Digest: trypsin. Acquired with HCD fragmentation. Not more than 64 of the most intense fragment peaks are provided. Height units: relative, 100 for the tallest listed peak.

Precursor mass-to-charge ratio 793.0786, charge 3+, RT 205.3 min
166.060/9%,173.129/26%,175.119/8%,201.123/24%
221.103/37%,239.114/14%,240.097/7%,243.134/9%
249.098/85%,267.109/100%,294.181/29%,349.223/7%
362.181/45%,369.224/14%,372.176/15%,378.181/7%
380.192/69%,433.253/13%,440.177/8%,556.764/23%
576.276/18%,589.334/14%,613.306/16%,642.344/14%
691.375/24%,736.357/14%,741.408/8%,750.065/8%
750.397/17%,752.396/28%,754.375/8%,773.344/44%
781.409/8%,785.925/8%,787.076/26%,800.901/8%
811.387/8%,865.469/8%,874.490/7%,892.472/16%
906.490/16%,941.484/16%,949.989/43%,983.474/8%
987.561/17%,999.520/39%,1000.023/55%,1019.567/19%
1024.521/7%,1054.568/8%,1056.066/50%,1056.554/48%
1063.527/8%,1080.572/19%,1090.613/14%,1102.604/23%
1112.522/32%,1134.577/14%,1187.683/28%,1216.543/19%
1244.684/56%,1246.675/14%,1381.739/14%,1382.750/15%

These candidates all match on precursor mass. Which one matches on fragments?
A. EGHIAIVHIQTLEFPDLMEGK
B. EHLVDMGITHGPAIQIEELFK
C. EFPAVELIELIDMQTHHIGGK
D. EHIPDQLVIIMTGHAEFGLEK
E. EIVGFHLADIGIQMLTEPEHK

Answer: B (EHLVDMGITHGPAIQIEELFK).

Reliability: 99%
Ions assigned:
294.18,y2
906.49,y7
1019.57,y8
1090.61,y9
1244.68,y11
1381.74,y12
691.38,y12 2+
892.47,y16 2+
949.99,y17 2+
999.52,y18 2+
1056.07,y19 2+
750.07,y20 3+
267.11,b2
380.19,b3
249.10,b2-H2O
362.18,b3-H2O
576.28,b5-H2O
239.11,a2
787.08,prec-H2O 3+
243.13,internal IE
372.18,internal IEE
750.40,y20 3+ 13C
1000.02,y18 2+ 13C
1382.75,y12 13C